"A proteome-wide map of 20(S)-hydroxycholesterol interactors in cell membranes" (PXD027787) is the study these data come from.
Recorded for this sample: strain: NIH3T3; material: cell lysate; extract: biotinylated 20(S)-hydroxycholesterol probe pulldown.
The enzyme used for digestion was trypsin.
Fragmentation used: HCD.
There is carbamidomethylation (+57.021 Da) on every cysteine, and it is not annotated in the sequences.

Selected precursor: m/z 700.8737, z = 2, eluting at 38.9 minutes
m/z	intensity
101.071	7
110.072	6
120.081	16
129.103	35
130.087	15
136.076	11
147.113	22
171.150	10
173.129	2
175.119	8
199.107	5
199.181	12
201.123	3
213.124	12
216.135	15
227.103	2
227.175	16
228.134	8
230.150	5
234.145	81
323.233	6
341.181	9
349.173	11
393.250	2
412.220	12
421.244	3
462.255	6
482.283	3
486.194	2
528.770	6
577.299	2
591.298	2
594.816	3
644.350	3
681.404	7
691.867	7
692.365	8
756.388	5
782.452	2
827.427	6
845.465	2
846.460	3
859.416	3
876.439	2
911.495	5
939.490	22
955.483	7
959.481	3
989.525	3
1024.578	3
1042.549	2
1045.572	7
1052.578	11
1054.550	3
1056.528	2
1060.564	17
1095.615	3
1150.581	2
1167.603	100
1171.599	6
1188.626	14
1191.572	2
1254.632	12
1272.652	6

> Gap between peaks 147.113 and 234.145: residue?
The gap comes to 87.032. The residue that fits is serine (S), residue mass 87.032.

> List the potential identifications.
[Acetyl]-AVQALREELDSK 99%

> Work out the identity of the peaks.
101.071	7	immonium Q
110.072	6	?
120.081	16	?
129.103	35	y1-H2O
130.087	15	y1-NH3
136.076	11	?
147.113	22	y1
171.150	10	?
173.129	2	?
175.119	8	?
199.107	5	?
199.181	12	?
201.123	3	?
213.124	12	b2
216.135	15	y2-H2O
227.103	2	?
227.175	16	?
228.134	8	internal VQ
230.150	5	?
234.145	81	y2
323.233	6	?
341.181	9	b3
349.173	11	y3
393.250	2	?
412.220	12	b4
421.244	3	?
462.255	6	y4
482.283	3	?
486.194	2	?
528.770	6	?
577.299	2	?
591.298	2	y5
594.816	3	y10^2+
644.350	3	y11^2+
681.404	7	b6
691.867	7	precursor-H2O^2+
692.365	8	precursor-NH3^2+
756.388	5	?
782.452	2	?
827.427	6	?
845.465	2	?
846.460	3	?
859.416	3	y7-NH3
876.439	2	y7
911.495	5	a8
939.490	22	b8
955.483	7	?
959.481	3	?
989.525	3	y8
1024.578	3	a9
1042.549	2	y9-H2O
1045.572	7	?
1052.578	11	b9
1054.550	3	?
1056.528	2	?
1060.564	17	y9
1095.615	3	?
1150.581	2	b10-NH3
1167.603	100	b10
1171.599	6	y10-NH3
1188.626	14	y10
1191.572	2	?
1254.632	12	b11
1272.652	6	?

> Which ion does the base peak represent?
Ion b10 is the peak at m/z 1167.603: the first 10 residues (AVQALREELD), charge 1+.

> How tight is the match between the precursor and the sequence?
The error is +1.5 ppm, given a calculated m/z of 700.8726.

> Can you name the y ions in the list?
y1, y2, y3, y4, y5, y7, y8, y9, y10 and y11.